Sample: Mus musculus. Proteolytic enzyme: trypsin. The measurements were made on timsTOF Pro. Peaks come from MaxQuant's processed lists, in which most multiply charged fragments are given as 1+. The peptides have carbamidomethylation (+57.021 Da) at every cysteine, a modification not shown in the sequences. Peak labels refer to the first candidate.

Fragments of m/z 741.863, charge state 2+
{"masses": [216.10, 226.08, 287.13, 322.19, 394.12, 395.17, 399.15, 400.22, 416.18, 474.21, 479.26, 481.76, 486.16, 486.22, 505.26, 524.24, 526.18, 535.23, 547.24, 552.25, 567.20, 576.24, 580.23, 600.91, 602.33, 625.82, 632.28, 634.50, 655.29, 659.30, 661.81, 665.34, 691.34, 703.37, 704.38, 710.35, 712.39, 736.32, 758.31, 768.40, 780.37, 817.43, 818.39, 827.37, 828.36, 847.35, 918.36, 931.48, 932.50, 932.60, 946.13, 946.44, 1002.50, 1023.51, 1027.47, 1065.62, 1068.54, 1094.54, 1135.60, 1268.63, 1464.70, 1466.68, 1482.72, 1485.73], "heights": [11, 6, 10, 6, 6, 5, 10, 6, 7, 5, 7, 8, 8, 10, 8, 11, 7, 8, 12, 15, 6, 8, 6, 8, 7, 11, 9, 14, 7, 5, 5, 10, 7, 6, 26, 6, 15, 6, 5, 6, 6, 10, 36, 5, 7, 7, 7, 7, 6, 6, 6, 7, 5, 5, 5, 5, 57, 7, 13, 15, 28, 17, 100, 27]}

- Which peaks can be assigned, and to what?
  1482.72,p
1068.54,y8
818.39,y6
552.25,b5
625.82,y10-17(2+)
216.10,b2
287.13,b3
665.34,b6
535.23,b5-17
931.48,y7
691.34,y11(2+)
479.26,LDHI internal
322.19,y2
703.37,y5
780.37,b7

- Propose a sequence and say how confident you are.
  TNAQHLDHIMFR (secure)

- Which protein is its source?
  Phosphoacetylglucosamine mutase (Pgm3, Q9CYR6), residues 30 to 41.

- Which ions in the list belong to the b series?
  b2, b3, b5, b6 and b7.

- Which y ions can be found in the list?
  y2, y5, y6, y7, y8 and y11.